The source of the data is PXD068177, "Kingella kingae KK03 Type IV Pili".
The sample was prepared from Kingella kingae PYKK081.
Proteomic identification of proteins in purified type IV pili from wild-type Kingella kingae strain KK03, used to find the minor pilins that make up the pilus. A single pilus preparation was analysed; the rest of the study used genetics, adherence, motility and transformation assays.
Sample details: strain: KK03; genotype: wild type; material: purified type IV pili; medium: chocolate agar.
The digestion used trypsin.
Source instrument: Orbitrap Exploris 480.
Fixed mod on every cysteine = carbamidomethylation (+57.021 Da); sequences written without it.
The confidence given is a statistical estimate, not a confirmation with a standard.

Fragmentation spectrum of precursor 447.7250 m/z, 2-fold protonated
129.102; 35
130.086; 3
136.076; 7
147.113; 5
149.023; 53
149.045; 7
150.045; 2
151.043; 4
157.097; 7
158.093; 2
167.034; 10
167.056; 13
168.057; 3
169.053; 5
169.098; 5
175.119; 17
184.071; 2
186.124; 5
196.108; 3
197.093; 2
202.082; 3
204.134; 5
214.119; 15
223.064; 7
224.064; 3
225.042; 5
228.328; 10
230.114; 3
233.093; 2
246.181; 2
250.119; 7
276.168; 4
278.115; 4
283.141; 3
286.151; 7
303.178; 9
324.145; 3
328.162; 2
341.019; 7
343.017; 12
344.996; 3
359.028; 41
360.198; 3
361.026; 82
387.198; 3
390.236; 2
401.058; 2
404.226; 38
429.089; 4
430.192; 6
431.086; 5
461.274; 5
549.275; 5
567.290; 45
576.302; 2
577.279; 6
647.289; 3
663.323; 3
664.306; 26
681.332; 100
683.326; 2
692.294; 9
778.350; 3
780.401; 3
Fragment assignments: 175.119 (y1) | 303.178 (y2) | 404.226 (y3) | 567.290 (y4) | 681.332 (y5) | 780.401 (y6) | 214.119 (b3) | 328.162 (b4) | 158.093 (y1-17) | 286.151 (y2-17) | 387.198 (y3-17) | 549.275 (y4-18) | 663.323 (y5-18) | 664.306 (y5-17) | 196.108 (b3-18) | 186.124 (a3) | 129.102 (int(GV-28)) | 157.097 (int(GV)) | 230.114 (int(TQ)) | 250.119 (int(NY-28)) | 278.115 (int(NY)) | 136.076 (imm. Y)
Candidate: GGVNYTQR
Probability correct: 99%
PTMs: none; Molecular formula: C37H59N13O13; Precursor mass error: -0.1 ppm; Explained intensity: 49%; Cleavages seen: 6 of 7; Protein match: Colicin I receptor (cirA, A0AAX2J524); Residues: 338-345; Residues whose order the peaks leave open: none